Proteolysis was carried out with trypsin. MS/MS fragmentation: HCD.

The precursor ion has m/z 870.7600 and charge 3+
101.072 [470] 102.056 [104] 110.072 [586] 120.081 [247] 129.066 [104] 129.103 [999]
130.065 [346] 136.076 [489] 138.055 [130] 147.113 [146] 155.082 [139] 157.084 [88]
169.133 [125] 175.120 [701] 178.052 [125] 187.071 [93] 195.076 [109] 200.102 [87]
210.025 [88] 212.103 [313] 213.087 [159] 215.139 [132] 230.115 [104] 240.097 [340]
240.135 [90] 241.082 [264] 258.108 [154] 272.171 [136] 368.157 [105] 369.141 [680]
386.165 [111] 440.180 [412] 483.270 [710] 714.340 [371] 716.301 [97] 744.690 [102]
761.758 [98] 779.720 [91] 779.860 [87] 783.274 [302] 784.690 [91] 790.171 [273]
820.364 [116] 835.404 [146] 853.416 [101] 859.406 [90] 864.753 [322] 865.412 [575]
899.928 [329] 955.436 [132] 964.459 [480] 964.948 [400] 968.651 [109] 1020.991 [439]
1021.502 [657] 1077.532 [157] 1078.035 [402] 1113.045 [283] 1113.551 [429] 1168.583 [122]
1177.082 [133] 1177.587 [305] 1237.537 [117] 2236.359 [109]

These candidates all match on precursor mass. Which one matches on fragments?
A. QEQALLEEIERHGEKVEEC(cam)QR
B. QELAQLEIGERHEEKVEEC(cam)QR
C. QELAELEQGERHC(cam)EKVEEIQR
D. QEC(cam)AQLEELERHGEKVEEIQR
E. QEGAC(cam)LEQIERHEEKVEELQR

Answer: A
How many b and y ions does each candidate match? 12 for A, 7 for B, 4 for C, 3 for D and 5 for E.

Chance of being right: 0.99
Peak labels:
175.120 y1
369.141 b3-NH3
110.072 H immonium
964.459 y15++
101.072 a1
1020.991 y16++
1113.551 y18++ iso1
440.180 b4-NH3
714.340 y11++
240.097 b2-H2O
899.928 y14++
864.753 precursor-H2O+++
1177.587 y19++ iso1
1113.045 y18++
241.082 b2-NH3
1077.532 y17++
258.108 b2
835.404 y13++
1177.082 y19++
955.436 y15-H2O++
1168.583 y19-NH3++
820.364 y6
386.165 b3
368.157 b3-H2O
230.115 a2
102.056 E immonium
187.071 int(GE)
200.102 int(QA)